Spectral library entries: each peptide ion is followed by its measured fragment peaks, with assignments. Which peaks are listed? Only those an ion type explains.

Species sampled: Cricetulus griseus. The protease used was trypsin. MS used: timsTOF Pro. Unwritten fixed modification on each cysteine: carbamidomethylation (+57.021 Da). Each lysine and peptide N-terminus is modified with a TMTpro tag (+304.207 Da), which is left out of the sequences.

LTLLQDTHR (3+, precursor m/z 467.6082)
{110.072, 1000}[H immonium] {158.094, 90}[y1-NH3] {305.213, 97}[whole tag] {390.304, 66}[a1]
{413.224, 86}[y3] {418.298, 235}[b1] {491.351, 80}[a2] {519.346, 234}[b2]
{528.250, 43}[y4] {632.430, 52}[b3] {639.282, 56}[y5-NH3] {656.310, 89}[y5]
Conf.: 0.99

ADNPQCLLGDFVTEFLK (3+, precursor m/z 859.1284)
{120.082, 766}[F immonium] {305.214, 369}[whole tag] {451.316, 533}[y1] {564.403, 503}[y2]
{605.320, 692}[b3] {711.469, 607}[y3] {830.432, 538}[b5] {840.513, 242}[y4]
{941.562, 733}[y5] {990.462, 1000}[b6] {1103.549, 263}[b7]
Conf.: 0.99